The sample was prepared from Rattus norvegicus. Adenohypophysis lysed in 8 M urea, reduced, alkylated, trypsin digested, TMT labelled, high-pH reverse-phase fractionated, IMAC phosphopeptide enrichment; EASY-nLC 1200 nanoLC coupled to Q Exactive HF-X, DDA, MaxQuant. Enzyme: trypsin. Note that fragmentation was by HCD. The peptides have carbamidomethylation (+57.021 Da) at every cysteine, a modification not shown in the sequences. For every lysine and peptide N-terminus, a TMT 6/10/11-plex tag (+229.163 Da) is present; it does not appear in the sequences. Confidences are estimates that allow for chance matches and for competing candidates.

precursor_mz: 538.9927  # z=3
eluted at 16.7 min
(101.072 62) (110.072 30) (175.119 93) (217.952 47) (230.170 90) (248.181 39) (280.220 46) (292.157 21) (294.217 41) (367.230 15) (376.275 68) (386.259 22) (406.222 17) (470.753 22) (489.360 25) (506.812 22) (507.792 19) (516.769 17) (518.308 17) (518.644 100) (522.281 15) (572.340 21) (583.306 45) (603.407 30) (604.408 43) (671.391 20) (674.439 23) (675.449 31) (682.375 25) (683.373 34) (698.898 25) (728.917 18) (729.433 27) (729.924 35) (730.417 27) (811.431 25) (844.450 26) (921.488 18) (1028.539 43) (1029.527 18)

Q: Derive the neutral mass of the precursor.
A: Take the m/z, subtract 1.00728, multiply what remains by 3, and you get 1613.956 Da.

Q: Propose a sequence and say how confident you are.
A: KPSPSTSPTVR
Probability: 99%

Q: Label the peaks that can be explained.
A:
y1	175.119
y8	844.450
y10	1028.539
b1++	294.217
b3++	386.259
b7++	572.340
b9++	671.391
intact tag	230.170

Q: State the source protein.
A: MICAL-like protein 1 (Micall1, D3ZQL6), residues 630 to 640.

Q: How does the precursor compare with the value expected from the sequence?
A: The calculated m/z comes out at 538.9908, for an error of +3.5 ppm.